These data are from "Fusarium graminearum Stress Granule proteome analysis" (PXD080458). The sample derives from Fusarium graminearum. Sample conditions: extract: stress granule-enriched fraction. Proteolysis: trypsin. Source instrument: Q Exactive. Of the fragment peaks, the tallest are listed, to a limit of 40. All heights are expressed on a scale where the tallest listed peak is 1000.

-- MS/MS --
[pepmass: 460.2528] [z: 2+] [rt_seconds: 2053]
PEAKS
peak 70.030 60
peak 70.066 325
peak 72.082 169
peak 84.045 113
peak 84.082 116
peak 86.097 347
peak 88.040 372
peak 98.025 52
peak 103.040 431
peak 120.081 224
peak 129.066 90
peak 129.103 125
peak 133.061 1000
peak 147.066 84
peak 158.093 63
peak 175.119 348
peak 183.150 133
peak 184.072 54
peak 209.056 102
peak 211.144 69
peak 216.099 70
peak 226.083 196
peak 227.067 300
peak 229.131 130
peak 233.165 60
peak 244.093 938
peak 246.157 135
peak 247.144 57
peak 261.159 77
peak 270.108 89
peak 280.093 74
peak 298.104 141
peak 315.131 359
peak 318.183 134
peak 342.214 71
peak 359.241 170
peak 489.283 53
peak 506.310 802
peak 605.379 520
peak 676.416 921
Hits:
* DQAVFLAR [confident, 99%]
Modifications: none
Formula: C41H66N12O12
Calculated mass: 918.4923 Da
Mass error: -1.4 ppm
Source protein: NFACT RNA-binding domain-containing protein (FUG_LOCUS323948, A0A4U9EVK0)
Residues: 162-169
Protein's organism: Gibberella zeae
Observed mass: 918.491 Da
Interpreted peaks: V immonium 72.082, Q-NH3 immonium 84.045, L/I immonium 86.097, a1 88.040, F immonium 120.081, y1-NH3 158.093, y1 175.119, a2 216.099, b2-H2O 226.083, b2-NH3 227.067, y2-NH3 229.131, internal FL-CO 233.165, b2 244.093, y2 246.157, internal VF 247.144, internal FL 261.159, b3-NH3 298.104, b3 315.131, internal AVF 318.183, y3-NH3 342.214, y3 359.241, y4-NH3 489.283, y4 506.310, y5 605.379, y6 676.416